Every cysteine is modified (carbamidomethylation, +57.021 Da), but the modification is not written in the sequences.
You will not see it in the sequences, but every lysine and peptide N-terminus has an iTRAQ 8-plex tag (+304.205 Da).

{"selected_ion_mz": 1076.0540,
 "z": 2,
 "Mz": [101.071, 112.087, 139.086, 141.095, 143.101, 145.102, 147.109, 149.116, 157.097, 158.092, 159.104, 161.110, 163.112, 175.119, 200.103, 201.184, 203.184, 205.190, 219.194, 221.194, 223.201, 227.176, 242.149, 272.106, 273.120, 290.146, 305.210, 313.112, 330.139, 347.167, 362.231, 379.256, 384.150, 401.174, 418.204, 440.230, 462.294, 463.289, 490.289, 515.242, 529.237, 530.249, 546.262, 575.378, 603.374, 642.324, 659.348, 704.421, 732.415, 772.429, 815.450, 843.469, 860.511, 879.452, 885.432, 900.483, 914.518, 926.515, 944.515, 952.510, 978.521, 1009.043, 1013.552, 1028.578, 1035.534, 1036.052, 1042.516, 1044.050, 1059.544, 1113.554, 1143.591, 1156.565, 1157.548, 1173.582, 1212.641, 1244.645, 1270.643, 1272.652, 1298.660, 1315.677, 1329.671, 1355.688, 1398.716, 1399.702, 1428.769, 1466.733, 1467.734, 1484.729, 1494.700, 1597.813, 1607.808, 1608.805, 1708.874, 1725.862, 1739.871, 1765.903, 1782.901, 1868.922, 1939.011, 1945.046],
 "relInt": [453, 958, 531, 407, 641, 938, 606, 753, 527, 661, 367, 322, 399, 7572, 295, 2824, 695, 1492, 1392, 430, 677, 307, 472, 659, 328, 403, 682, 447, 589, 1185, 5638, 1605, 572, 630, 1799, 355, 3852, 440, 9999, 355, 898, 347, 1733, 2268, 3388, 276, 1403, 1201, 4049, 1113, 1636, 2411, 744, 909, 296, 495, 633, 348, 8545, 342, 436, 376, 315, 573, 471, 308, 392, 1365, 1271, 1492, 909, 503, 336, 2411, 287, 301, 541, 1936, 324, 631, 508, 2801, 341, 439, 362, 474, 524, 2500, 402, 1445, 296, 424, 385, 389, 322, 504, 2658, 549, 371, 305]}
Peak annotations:
ion	m/z
b(2)	490.289
y(9)	944.515
y(1)	175.119
b(1)	362.231
b(4)	732.415
a(2)	462.294
b(3)	603.374
y(13)-64	1355.688
y(14)-64	1484.729
y(8)	843.469
y(11)	1173.582
a(3)	575.378
y(12)	1272.652
y(4)	418.204
y(5)	546.262
b(5)-64	815.450
y(15)-64	1597.813
y(6)	659.348
precursor-64^2	1044.050
y(10)	1059.544
a(4)	704.421
y(3)	347.167
y(7)	772.429
immonium R-17	112.087
b(8)-64	1143.591
b(5)	879.452
y(5)-17	529.237
intact tag	305.210
y(1)-17	158.092
b(6)-64	914.518
b(10)-64	1315.677
y(4)-17	401.174
y(3)-17	330.139
y(11)-17	1156.565
int. QI	242.149
immonium Q	101.071
b(6)	978.521
y(2)	290.146
y(10)-17	1042.516
b(11)-64	1428.769
y(9)-18	926.515
y(2)-17	273.120
int. LI	227.176
b(9)-64	1244.645
int. QA	200.103
y(6)-17	642.324
First choice: GQIEM[Oxidation]VNDTALIQAGDR
Est. probability: 99%
Formula: C82[13C]7H151N26[15N]O32S
Precursor error: -0.5 ppm
Bond coverage: 16 of 16
Protein match: Large ribosomal subunit protein uL10-like insertion domain-containing protein (PTTT1_LOCUS16988, A0A8J9X1H6)
Protein positions: 150-166

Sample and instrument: organism=Phaeodactylum tricornutum. Proteolysis: trypsin. Note that the instrument was LTQ Orbitrap Velos.